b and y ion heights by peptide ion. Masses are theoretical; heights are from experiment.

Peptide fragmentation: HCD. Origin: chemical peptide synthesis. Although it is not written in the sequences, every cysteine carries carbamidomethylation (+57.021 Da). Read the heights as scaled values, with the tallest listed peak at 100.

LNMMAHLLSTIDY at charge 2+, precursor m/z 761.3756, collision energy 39
mz 182.081 abund 100 "y1"
mz 228.134 abund 82 "b2"
mz 297.108 abund 70 "y2"
mz 349.659 abund 3 "b6^2+"
mz 359.175 abund 23 "b3"
mz 406.201 abund 2 "b7^2+"
mz 410.192 abund 2 "y3"
mz 490.215 abund 4 "b4"
mz 561.252 abund 11 "b5"
mz 698.311 abund 77 "b6"
mz 711.356 abund 2 "y6"
mz 811.395 abund 70 "b7"
mz 924.479 abund 32 "b8"
mz 1011.511 abund 7 "b9"
mz 1112.559 abund 3 "b10"
mz 1340.670 abund 2 "b12"

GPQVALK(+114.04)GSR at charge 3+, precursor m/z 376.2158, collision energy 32
mz 155.081 abund 13 "b2"
mz 175.119 abund 10 "y1"
mz 262.151 abund 7 "y2"
mz 281.159 abund 6 "y4^2+"
mz 283.140 abund 14 "b3"
mz 319.172 abund 100 "y3"
mz 337.701 abund 7 "y5^2+"
mz 373.219 abund 3 "y6^2+"
mz 382.208 abund 7 "b4"
mz 453.246 abund 8 "b5"
mz 561.310 abund 27 "y4"
mz 566.330 abund 3 "b6"
mz 674.394 abund 8 "y5"
mz 745.432 abund 11 "y6"

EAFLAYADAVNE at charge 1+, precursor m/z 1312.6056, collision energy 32
mz 201.087 abund 48 "b2"
mz 262.103 abund 20 "y2"
mz 348.155 abund 100 "b3"
mz 361.172 abund 5 "y3"
mz 432.209 abund 4 "y4"
mz 461.239 abund 41 "b4"
mz 532.277 abund 59 "b5"
mz 618.273 abund 3 "y6"
mz 695.340 abund 21 "b6"
mz 766.377 abund 10 "b7"
mz 881.404 abund 12 "b8"
mz 952.441 abund 6 "b9"

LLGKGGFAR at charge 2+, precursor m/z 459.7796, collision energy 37
mz 175.119 abund 27 "y1"
mz 227.175 abund 8 "b2"
mz 246.156 abund 2 "y2"
mz 318.185 abund 10 "y6^2+"
mz 346.696 abund 16 "y7^2+"
mz 393.224 abund 2 "y3"
mz 403.238 abund 13 "y8^2+"
mz 450.246 abund 10 "y4"
mz 507.267 abund 88 "y5"
mz 635.362 abund 12 "y6"
mz 692.384 abund 100 "y7"
mz 805.468 abund 13 "y8"

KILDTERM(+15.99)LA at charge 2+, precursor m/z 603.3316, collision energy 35
mz 203.139 abund 3 "y2"
mz 242.186 abund 33 "b2"
mz 355.270 abund 17 "b3"
mz 428.748 abund 7 "b7^2+"
mz 470.297 abund 10 "b4"
mz 502.266 abund 10 "b8^2+"
mz 506.276 abund 10 "y4"
mz 558.808 abund 7 "b9^2+"
mz 635.318 abund 7 "y5"
mz 736.366 abund 40 "y6"
mz 851.393 abund 40 "y7"
mz 964.477 abund 100 "y8"
mz 1077.561 abund 27 "y9"

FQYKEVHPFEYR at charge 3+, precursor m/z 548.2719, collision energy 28
mz 175.119 abund 4 "y1"
mz 276.134 abund 42 "b2"
mz 338.182 abund 9 "y2"
mz 356.177 abund 100 "y5^2+"
mz 424.706 abund 8 "y6^2+"
mz 439.198 abund 4 "b3"
mz 466.735 abund 20 "b7^2+"
mz 467.225 abund 18 "y3"
mz 474.240 abund 12 "y7^2+"
mz 538.762 abund 12 "y8^2+"
mz 567.293 abund 1 "b4"
mz 588.795 abund 1 "b9^2+"
mz 602.809 abund 27 "y9^2+"
mz 614.293 abund 17 "y4"
mz 653.317 abund 3 "b10^2+"
mz 684.341 abund 97 "y10^2+"
mz 696.335 abund 8 "b5"
mz 711.346 abund 76 "y5"
mz 748.370 abund 6 "y11^2+"
mz 795.404 abund 6 "b6"
mz 848.405 abund 9 "y6"
mz 932.462 abund 21 "b7"
mz 947.473 abund 4 "y7"
mz 1076.516 abund 4 "y8"

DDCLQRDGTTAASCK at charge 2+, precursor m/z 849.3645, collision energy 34
mz 147.113 abund 45 "y1"
mz 231.061 abund 4 "b2"
mz 307.143 abund 100 "y2"
mz 391.092 abund 34 "b3"
mz 394.175 abund 97 "y3"
mz 465.213 abund 42 "y4"
mz 480.696 abund 2 "b8^2+"
mz 504.176 abund 7 "b4"
mz 531.219 abund 6 "b9^2+"
mz 536.250 abund 22 "y5"
mz 581.743 abund 5 "b10^2+"
mz 597.780 abund 4 "y11^2+"
mz 617.262 abund 6 "b11^2+"
mz 632.234 abund 3 "b5"
mz 637.297 abund 16 "y6"
mz 652.780 abund 2 "b12^2+"
mz 654.322 abund 5 "y12^2+"
mz 696.296 abund 1 "b13^2+"
mz 734.338 abund 61 "y13^2+"
mz 738.345 abund 4 "y7"
mz 788.336 abund 12 "b6"
mz 791.851 abund 30 "y14^2+"
mz 795.367 abund 18 "y8"
mz 903.362 abund 23 "b7"
mz 910.393 abund 8 "y9"
mz 960.384 abund 6 "b8"
mz 1061.432 abund 11 "b9"
mz 1066.495 abund 7 "y10"
mz 1162.479 abund 12 "b10"
mz 1194.553 abund 5 "y11"
mz 1233.516 abund 17 "b11"
mz 1304.554 abund 25 "b12"
mz 1391.586 abund 13 "b13"
mz 1551.616 abund 1 "b14"